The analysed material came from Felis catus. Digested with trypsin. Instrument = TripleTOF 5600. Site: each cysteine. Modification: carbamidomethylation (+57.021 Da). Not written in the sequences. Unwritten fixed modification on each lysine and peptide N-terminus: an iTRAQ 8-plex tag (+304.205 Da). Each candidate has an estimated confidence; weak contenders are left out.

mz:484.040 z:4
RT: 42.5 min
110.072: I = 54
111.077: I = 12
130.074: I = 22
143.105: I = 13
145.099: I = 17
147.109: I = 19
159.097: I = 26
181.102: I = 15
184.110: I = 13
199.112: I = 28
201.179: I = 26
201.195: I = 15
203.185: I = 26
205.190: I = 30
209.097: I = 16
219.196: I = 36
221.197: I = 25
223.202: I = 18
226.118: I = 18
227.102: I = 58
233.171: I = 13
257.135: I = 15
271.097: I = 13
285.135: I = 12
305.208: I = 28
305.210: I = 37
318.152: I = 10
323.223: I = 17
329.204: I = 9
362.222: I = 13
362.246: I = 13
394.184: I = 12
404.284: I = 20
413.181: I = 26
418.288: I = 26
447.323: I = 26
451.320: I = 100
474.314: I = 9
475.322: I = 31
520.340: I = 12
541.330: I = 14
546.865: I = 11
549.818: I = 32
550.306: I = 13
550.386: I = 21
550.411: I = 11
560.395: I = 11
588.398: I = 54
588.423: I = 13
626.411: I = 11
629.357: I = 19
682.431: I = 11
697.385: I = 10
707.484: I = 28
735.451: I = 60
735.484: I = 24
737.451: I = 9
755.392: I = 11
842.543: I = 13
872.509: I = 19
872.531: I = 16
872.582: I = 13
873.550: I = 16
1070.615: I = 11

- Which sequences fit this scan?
  GLLFHPEWVVK
Est. probability: 0.99
Other possibilities: nothing close

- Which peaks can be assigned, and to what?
  - H immonium, 110.07
- H immonium isotope, 111.08
- PEW internal, 413.18
- a2, 447.32
- y1, 451.32
- b2, 475.32
- b7++, 549.82
- y2, 550.39
- b3, 588.40
- b4, 735.48
- b5, 872.53

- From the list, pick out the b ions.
  b2, b3, b4, b5 and b7.